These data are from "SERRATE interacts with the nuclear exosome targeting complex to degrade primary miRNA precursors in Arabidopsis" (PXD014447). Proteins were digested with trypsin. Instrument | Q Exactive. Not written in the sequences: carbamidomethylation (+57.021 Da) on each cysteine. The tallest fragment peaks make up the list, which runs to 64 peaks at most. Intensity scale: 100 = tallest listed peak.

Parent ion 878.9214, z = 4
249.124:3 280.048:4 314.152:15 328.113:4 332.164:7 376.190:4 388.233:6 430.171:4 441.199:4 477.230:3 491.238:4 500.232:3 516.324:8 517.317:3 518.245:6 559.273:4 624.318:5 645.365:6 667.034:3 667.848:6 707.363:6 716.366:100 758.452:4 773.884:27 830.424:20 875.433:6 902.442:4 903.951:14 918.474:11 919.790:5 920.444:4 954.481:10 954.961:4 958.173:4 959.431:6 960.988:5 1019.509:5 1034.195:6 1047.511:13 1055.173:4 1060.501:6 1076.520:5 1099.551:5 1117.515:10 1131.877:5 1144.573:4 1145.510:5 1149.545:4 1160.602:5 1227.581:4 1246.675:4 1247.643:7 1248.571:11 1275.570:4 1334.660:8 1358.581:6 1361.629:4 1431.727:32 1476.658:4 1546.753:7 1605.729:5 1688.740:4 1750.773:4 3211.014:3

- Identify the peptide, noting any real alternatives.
  MSLWYEHLGMLDETFLDPSSLECIEKVNR
Conf.: high
Could also be: none in contention

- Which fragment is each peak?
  {"y3+": 388.233, "y4+": 516.324, "y5+": 645.365, "y6+": 758.452, "y7+": 918.474, "y8+": 1047.511, "y9+": 1160.602, "y10+": 1247.643, "y10++": 624.318, "y11+": 1334.660, "y11++": 667.848, "y12+": 1431.727, "y12++": 716.366, "y13+": 1546.753, "y13++": 773.884, "y14++": 830.424, "y15++": 903.951, "y16++": 954.481, "y18++": 1076.520, "b3+": 332.164, "b4+": 518.245, "b8+": 1060.501, "b9+": 1117.515, "b10+": 1248.571, "b11+": 1361.629, "b12+": 1476.658, "b13+": 1605.729, "y12-H2O++": 707.363, "b3-H2O+": 314.152, "b4-H2O+": 500.232, "b14-H2O+": 1688.740, "internal TF": 249.124, "internal FLD": 376.190, "internal YEH": 430.171}

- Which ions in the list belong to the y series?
  y3, y4, y5, y6, y7, y8, y9, y10, y11, y12, y13, y14, y15, y16 and y18.